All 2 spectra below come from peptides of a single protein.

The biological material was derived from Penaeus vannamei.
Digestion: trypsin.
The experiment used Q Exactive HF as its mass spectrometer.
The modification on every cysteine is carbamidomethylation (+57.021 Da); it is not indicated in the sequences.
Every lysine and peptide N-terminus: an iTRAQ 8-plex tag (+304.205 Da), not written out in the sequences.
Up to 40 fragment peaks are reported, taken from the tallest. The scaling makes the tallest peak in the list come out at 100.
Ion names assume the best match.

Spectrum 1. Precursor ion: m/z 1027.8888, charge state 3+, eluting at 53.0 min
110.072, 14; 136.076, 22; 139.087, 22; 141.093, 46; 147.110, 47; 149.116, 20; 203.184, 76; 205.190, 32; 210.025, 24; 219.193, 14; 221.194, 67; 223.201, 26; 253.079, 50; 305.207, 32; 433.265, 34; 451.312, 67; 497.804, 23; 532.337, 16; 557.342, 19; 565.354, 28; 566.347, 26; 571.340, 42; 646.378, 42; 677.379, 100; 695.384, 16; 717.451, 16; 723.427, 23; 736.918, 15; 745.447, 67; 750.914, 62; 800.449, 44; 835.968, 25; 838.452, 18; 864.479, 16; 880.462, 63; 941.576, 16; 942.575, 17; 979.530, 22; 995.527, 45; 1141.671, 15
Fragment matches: {"451.312": "y1", "566.347": "y2", "695.384": "y3", "880.462": "y5", "979.530": "y6", "497.804": "b3^2+", "1141.671": "b4", "571.340": "b4^2+", "677.379": "b6^2+", "750.914": "b7^2+", "800.449": "b8^2+", "835.968": "b9^2+", "864.479": "b10^2+", "995.527": "b12^2+"}
Proposed peptide: KEQFPDFVAGFDLVGQEDK
How sure: near certain
Alternative assignments: nothing close

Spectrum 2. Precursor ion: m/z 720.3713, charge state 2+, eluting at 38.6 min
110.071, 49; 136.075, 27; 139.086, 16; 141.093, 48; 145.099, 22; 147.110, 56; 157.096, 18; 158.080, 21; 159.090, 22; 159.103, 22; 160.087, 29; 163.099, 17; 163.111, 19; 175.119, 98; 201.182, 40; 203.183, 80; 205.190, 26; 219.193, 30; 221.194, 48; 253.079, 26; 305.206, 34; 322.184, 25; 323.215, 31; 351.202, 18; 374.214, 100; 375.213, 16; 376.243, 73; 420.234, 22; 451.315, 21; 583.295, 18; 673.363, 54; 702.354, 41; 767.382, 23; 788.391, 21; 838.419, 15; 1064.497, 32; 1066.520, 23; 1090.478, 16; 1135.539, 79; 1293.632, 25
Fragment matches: {"175.119": "y1", "374.214": "y3", "673.363": "y6", "788.391": "y7", "1064.497": "y9", "376.243": "b1", "767.382": "b4", "838.419": "b5", "1066.520": "b7"}
Proposed peptide: AFEDALDAQR
How sure: near certain
Alternative assignments: nothing close

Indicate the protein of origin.
Adenosine deaminase (C7M84_016424, A0A3R7LX68).

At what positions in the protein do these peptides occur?
AFEDALDAQR (18-27), KEQFPDFVAGFDLVGQEDK (125-143).

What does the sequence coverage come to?
29 of 322 amino acid residues (9%).